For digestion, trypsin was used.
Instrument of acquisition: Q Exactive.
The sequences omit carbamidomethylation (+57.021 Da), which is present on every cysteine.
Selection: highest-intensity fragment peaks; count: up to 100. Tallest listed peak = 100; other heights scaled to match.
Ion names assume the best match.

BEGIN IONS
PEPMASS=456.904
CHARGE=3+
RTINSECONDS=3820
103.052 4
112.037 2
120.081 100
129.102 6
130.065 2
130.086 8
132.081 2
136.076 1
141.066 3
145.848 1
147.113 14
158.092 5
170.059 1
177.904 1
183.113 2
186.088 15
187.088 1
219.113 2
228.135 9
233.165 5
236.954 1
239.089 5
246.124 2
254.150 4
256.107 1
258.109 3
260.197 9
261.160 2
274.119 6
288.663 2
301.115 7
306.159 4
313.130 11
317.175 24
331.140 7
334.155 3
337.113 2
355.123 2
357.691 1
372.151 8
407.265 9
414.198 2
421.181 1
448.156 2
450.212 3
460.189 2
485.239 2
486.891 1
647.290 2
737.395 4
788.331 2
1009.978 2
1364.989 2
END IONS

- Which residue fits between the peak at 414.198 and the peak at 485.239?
  The gap comes to 71.041. The residue that fits is alanine (A), residue mass 71.037.

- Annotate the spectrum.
  * 120.081 = imm. F
* 129.102 = y1-H2O
* 130.086 = y1-NH3
* 147.113 = y1
* 158.092 = int. NA-CO
* 186.088 = int. NA
* 219.113 = int. AF
* 228.135 = b2
* 233.165 = int. FI-CO
* 246.124 = int. SW-CO
* 256.107 = int. SW-H2O
* 258.109 = int. ADA
* 260.197 = y2
* 261.160 = int. FI
* 274.119 = int. SW
* 288.663 = y4-NH3²⁺
* 301.115 = int. NAD
* 306.159 = int. WF-CO
* 313.130 = int. GSW-H2O
* 331.140 = int. GSW
* 334.155 = int. WF
* 372.151 = int. NADA
* 407.265 = y3
* 414.198 = b4
* 485.239 = b5
* 737.395 = y6

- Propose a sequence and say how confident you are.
  INADAFGSWFIK (0.99)

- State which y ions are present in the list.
  y1, y2, y3 and y6.